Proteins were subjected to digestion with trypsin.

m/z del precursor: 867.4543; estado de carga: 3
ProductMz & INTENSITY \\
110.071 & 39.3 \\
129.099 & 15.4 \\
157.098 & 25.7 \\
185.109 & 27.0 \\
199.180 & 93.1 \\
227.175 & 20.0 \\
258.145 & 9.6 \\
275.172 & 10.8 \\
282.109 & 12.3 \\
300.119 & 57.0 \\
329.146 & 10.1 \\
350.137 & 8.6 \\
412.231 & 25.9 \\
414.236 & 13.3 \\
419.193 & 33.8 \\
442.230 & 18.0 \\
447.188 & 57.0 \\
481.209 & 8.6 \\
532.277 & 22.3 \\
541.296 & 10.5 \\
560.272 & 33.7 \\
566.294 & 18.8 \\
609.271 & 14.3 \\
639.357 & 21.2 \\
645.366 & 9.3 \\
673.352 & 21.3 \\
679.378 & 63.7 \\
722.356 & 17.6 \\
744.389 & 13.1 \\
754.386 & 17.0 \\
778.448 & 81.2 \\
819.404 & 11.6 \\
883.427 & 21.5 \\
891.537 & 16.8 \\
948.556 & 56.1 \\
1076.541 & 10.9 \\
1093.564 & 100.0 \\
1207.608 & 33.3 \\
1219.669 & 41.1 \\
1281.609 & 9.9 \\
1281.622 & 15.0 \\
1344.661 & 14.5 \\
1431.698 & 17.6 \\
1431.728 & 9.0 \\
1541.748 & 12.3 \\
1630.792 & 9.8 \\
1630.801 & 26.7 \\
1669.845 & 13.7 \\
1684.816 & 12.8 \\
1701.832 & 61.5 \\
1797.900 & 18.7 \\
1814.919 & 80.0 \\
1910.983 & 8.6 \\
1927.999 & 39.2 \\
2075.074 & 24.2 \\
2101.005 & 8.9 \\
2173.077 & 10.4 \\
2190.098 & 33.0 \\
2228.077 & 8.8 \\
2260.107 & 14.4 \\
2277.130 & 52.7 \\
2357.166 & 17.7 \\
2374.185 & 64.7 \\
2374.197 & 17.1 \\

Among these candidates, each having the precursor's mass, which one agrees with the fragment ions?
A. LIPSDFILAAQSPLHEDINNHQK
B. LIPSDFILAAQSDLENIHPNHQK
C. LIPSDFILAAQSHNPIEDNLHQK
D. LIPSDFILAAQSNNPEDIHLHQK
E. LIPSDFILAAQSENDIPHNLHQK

LIPSDFILAAQSHNPIEDNLHQK, choice C.

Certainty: 99%
Peaks accounted for:
| m/z | ion |
|---|---|
| 110.071 | H immonium |
| 199.180 | a2 |
| 227.175 | b2 |
| 258.145 | y2-NH3 |
| 275.172 | y2 |
| 282.109 | int PSD-H2O |
| 300.119 | int PSD |
| 350.137 | int SDF |
| 412.231 | y3 |
| 447.188 | int PSDF |
| 560.272 | int PSDFI |
| 639.357 | y5 |
| 645.366 | a6 |
| 673.352 | b6 |
| 754.386 | y6 |
| 883.427 | y7 |
| 1076.541 | y9-NH3 |
| 1093.564 | y9 |
| 1207.608 | y10 |
| 1344.661 | y11 |
| 1431.698 | y12 |
| 1541.748 | y13-H2O |
| 1630.792 | y14 |
| 1684.816 | y15-NH3 |
| 1701.832 | y15 |
| 1797.900 | y16-NH3 |
| 1814.919 | y16 |
| 1910.983 | y17-NH3 |
| 1927.999 | y17 |
| 2075.074 | y18 |
| 2173.077 | y19-NH3 |
| 2190.098 | y19 |
| 2260.107 | y20-NH3 |
| 2277.130 | y20 |
| 2357.166 | y21-NH3 |
| 2374.185 | y21 |